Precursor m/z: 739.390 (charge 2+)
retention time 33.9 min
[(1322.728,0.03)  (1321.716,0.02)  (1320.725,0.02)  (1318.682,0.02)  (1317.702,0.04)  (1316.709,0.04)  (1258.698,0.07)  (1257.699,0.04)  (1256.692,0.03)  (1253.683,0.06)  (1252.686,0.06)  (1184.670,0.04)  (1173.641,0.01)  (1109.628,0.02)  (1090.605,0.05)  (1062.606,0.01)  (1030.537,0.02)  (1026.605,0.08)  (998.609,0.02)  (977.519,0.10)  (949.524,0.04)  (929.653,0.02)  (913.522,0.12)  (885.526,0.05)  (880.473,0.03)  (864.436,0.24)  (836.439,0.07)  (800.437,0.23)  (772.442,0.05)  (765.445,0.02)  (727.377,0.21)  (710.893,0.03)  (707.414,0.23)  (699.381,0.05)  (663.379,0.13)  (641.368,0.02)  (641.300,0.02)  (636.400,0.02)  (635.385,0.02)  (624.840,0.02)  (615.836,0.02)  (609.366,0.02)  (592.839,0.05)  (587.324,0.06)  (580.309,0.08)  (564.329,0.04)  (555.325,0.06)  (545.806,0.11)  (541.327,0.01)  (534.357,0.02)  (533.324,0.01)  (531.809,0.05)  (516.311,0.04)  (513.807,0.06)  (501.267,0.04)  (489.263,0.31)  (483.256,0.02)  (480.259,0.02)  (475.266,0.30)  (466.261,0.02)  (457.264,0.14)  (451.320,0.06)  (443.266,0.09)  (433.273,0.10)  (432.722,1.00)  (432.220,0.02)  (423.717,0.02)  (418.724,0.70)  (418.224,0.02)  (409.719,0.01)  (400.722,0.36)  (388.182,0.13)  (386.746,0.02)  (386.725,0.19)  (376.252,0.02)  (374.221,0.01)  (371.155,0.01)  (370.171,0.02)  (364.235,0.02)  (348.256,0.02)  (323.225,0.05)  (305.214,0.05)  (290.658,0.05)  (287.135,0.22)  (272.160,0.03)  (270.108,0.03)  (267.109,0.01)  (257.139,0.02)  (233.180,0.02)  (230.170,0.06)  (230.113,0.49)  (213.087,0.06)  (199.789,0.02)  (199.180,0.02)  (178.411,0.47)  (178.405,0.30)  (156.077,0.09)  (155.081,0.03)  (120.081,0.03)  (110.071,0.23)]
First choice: [TMTpro]-QM[Oxidation]FHIITGPN (confidence 90%)
Modified residues: a TMTpro tag on the N-terminus and oxidation on M2
Chemical formula: C60[13C]7H105N15[15N]2O18S
Share of listed intensity explained: 40%
Bond coverage: 8 of 9
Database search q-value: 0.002
Protein match: DNA mismatch repair protein Msh2 (MSH2, P43246)
Protein positions: 662-671
Termini: one end was not made by the enzyme
Peak annotations: 230.113 is y2, 489.263 is b5^2, 864.436 is b4, 800.437 is b4-CH4SO, 110.071 is imm. H, 287.135 is y3, 727.377 is b3, 663.379 is b3-CH4SO, 388.182 is y4, 913.522 is b5-CH4SO, 545.806 is b6^2, 977.519 is b5, 433.273 is b1, 1026.605 is b6-CH4SO, 580.309 is b2, 836.439 is a4, 587.324 is b7-H2O^2, 213.087 is y2-NH3, 305.214 is intact tag, 699.381 is a3, 1090.605 is b6, 949.524 is a5, 501.267 is y5, 1184.670 is b8-CH4SO, 516.311 is b2-CH4SO, 880.473 is y8-H2O, 270.108 is y3-NH3, 120.081 is imm. F, 272.160 is int ITG, 480.259 is b5-H2O^2, 624.840 is b8^2, 364.235 is int HII, 483.256 is y5-H2O, 615.836 is b8-H2O^2, 370.171 is y4-H2O, 1062.606 is a6, 371.155 is y4-NH3, 1173.641 is b7-H2O

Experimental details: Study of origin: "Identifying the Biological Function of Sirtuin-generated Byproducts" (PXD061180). The analysed material came from Homo sapiens. Sample conditions: strain: HCT116; material: cell lysate; extract: soluble fraction after 48-58 °C heat gradient; multiplexed treatments: water control, O-acetyl-ADP-ribose, ADP-ribose, nicotinamide, NAD, AMP (1 mM each). Protein digestion was performed with trypsin. Instrument: Orbitrap Fusion Lumos (fragmentation by HCD).